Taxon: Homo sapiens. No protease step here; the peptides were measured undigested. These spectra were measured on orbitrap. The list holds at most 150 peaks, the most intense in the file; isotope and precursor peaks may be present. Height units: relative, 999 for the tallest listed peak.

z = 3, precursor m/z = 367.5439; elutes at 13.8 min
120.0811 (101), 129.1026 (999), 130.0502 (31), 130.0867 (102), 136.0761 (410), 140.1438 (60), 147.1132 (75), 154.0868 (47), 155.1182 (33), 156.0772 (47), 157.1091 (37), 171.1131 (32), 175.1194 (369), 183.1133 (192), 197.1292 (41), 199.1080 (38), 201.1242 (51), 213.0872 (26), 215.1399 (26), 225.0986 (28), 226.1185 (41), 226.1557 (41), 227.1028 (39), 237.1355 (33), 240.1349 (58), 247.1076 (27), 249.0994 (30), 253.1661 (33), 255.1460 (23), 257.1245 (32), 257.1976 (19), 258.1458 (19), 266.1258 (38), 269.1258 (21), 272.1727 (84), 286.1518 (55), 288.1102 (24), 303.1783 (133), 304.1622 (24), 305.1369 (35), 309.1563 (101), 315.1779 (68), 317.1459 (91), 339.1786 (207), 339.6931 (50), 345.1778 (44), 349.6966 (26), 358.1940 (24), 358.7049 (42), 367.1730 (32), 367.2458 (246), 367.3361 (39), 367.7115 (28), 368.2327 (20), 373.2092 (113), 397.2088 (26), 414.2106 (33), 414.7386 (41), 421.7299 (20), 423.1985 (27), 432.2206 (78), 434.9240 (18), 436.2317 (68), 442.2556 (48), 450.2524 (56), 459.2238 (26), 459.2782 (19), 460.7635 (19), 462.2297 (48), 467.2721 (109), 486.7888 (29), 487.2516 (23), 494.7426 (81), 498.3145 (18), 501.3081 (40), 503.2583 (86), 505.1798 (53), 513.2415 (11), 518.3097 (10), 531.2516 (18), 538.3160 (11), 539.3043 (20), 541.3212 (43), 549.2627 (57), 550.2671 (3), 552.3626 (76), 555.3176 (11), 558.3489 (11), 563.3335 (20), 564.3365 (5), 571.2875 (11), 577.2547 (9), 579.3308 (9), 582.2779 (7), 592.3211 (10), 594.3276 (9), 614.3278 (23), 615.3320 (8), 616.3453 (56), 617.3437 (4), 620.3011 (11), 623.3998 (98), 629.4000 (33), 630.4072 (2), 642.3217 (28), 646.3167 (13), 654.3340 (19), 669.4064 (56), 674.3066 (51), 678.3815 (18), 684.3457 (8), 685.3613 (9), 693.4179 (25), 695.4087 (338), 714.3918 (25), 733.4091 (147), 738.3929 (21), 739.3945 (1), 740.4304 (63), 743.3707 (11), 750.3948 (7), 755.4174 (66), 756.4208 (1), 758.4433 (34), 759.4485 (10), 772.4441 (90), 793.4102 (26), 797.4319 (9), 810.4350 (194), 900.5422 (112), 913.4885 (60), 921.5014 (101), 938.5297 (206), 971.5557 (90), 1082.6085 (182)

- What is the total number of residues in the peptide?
  Residue count: 9.

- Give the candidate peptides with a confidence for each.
  EAKRLAEQR
Chance of being right: 0.99

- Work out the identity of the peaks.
  175.1194 = y1, 303.1783 = y2, 900.5422 = y7, 467.2721 = b4-H2O, 772.4441 = y6, 503.2583 = y4, 432.2206 = y3, 755.4174 = y6-NH3, 669.4064 = b6, 616.3453 = y5, 286.1518 = y2-NH3, 442.2556 = y7-NH3++, 157.1091 = y1-H2O, 414.2106 = y3-H2O, 617.3437 = y5 isotope, 756.4208 = y6-NH3 isotope

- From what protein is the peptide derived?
  Inner centromere protein (INCENP, Q9NQS7), residues 680 to 688.

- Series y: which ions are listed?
  y1, y2, y3, y4, y5, y6 and y7.

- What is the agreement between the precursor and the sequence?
  The theoretical m/z is 367.5439, which gives an error of +0.1 ppm.